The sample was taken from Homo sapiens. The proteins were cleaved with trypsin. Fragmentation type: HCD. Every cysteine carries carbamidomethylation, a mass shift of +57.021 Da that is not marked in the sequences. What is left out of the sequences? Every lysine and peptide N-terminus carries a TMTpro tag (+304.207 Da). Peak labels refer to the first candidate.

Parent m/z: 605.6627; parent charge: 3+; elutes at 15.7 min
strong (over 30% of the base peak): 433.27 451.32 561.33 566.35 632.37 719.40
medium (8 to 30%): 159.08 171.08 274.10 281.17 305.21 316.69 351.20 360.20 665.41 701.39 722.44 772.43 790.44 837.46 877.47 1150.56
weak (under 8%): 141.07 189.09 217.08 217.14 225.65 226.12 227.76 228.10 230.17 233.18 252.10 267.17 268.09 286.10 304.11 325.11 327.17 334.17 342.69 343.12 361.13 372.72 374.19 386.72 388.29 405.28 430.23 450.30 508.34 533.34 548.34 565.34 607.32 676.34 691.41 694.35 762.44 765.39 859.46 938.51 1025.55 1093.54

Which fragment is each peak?
451.32 = y1 +K | 566.35 = y2 +D | 665.41 = y3 +V | 722.44 = y4 +G | 837.46 = y5 +D | 938.51 = y6 +T | 1025.55 = y7 +S | 433.27 = b1 +Q | 561.33 = b2 +Q | 632.37 = b3 +A | 719.40 = b4 +S | 790.44 = b5 +A | 877.47 = b6 +S | 1093.54 = b8 +TD | 1150.56 = b9 +G | 548.34 = y2-H2O | 701.39 = b4-H2O | 772.43 = b5-H2O | 859.46 = b6-H2O | 405.28 = a1 | 533.34 = a2 | 691.41 = a4 | 762.44 = a5 | 141.07 = internal AS-H2O | 159.08 = internal AS | 171.08 = internal ST-H2O | 189.09 = internal ST | 217.08 = internal TD | 274.10 = internal TDG | 286.10 = internal STD-H2O | 304.11 = internal STD | 361.13 = internal STDG | 305.21 = intact tag

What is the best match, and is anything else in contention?
QQASASTDGVDK
Reliability: very strong
Close rivals: -

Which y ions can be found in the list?
y1, y2, y3, y4, y5, y6 and y7.

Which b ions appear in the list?
b1, b2, b3, b4, b5, b6, b8 and b9.